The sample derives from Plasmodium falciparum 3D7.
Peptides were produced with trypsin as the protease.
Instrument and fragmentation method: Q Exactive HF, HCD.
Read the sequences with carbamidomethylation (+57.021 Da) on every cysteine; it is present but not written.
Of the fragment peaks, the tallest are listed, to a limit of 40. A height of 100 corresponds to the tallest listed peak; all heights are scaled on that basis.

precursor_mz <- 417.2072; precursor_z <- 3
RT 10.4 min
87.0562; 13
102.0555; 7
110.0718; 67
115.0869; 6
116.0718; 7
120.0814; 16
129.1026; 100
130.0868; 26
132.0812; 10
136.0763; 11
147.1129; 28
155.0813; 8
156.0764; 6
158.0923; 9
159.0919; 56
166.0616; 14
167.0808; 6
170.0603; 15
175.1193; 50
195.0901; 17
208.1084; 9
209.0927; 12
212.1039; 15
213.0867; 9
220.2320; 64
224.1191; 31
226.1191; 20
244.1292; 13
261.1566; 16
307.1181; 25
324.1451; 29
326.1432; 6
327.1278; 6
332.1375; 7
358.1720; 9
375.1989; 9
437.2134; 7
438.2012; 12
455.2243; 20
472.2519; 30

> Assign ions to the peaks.
87.0562 [imm. N] | 110.0718 [imm. H] | 129.1026 [y1-H2O] | 130.0868 [y1-NH3] | 147.1129 [y1] | 159.0919 [imm. W] | 244.1292 [y2-NH3] | 261.1566 [y2] | 324.1451 [b2] | 358.1720 [y3-NH3] | 375.1989 [y3] | 455.2243 [y4-NH3] | 472.2519 [y4]

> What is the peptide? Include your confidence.
1. WHPDKNPNNK 99%